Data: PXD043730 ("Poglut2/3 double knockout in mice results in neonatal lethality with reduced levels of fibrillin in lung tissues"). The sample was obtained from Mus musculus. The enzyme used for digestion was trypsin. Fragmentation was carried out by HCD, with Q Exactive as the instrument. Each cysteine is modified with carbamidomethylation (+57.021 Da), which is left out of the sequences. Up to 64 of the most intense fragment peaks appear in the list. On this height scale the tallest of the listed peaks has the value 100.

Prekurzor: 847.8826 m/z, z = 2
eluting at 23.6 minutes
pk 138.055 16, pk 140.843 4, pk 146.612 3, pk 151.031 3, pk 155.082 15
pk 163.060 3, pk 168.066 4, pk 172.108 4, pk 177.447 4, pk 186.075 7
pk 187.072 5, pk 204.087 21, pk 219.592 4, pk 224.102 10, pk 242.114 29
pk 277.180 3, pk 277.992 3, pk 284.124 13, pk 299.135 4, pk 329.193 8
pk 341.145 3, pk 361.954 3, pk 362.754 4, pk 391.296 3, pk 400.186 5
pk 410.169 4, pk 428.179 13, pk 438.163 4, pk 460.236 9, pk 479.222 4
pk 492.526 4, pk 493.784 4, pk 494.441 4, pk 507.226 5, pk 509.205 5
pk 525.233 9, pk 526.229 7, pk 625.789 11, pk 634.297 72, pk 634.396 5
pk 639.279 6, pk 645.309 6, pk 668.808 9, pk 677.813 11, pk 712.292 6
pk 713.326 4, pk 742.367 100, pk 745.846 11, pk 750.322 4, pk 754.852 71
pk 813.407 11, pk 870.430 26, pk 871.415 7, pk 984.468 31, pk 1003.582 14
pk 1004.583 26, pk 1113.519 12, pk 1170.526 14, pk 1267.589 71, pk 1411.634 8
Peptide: GEPGSPGENGAPGQMGPR
Probability correct: 99%
Modified residues: none; Elemental formula: C68H107N23O26S; Precursor error: +1.7 ppm; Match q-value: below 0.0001; From protein: Collagen alpha-1(I) chain (Col1a1, P11087); Position in protein: 276-293; Protein's organism: Mus musculus; Precursor neutral mass: 1693.751 Da
Ions assigned: {"155.082": "internal PG", "187.072": "b2", "224.102": "internal PGS-H2O", "242.114": "internal PGS", "284.124": "b3", "299.135": "internal GSPG", "329.193": "y3", "341.145": "b4", "400.186": "a5", "410.169": "b5-H2O", "428.179": "b5", "460.236": "y4", "507.226": "b6-H2O", "525.233": "b6", "526.229": "internal PGENGA", "625.789": "y13-NH3++", "634.297": "y13++", "645.309": "y6", "668.808": "y14-H2O++", "677.813": "y14++", "742.367": "y7", "745.846": "y16-H2O++", "754.852": "y16++", "813.407": "y8", "870.430": "y9", "984.468": "y10", "1113.519": "y11", "1170.526": "y12", "1267.589": "y13", "1411.634": "y15"}